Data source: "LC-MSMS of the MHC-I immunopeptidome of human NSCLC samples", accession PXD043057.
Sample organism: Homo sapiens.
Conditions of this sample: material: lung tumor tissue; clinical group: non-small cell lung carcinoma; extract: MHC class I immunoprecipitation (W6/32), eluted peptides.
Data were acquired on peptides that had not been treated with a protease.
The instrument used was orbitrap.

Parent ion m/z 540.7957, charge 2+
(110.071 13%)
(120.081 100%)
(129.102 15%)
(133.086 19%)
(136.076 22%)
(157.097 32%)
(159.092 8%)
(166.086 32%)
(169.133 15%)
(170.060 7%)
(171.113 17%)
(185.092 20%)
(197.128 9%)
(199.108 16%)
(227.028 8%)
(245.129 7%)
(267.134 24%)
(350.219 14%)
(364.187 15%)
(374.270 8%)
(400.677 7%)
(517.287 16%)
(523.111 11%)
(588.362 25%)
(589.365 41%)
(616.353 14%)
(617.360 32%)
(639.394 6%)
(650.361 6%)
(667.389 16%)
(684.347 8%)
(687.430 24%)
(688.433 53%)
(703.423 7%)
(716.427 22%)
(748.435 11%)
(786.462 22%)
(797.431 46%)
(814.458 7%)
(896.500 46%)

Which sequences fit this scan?
SPVLRNFTF
Estimated confidence: confident, 99%

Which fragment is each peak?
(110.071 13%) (?)
(120.081 100%) (immonium F)
(129.102 15%) (?)
(133.086 19%) (?)
(136.076 22%) (?)
(157.097 32%) (a2+)
(159.092 8%) (?)
(166.086 32%) (y1+)
(169.133 15%) (int PV-CO)
(170.060 7%) (?)
(171.113 17%) (?)
(185.092 20%) (b2+)
(197.128 9%) (int PV)
(199.108 16%) (?)
(227.028 8%) (?)
(245.129 7%) (?)
(267.134 24%) (y2+)
(350.219 14%) (?)
(364.187 15%) (?)
(374.270 8%) (?)
(400.677 7%) (?)
(517.287 16%) (?)
(523.111 11%) (?)
(588.362 25%) (?)
(589.365 41%) (?)
(616.353 14%) (?)
(617.360 32%) (?)
(639.394 6%) (a6+)
(650.361 6%) (b6-NH3+)
(667.389 16%) (b6+)
(684.347 8%) (y5+)
(687.430 24%) (?)
(688.433 53%) (?)
(703.423 7%) (?)
(716.427 22%) (?)
(748.435 11%) (?)
(786.462 22%) (a7+)
(797.431 46%) (y6+)
(814.458 7%) (b7+)
(896.500 46%) (y7+)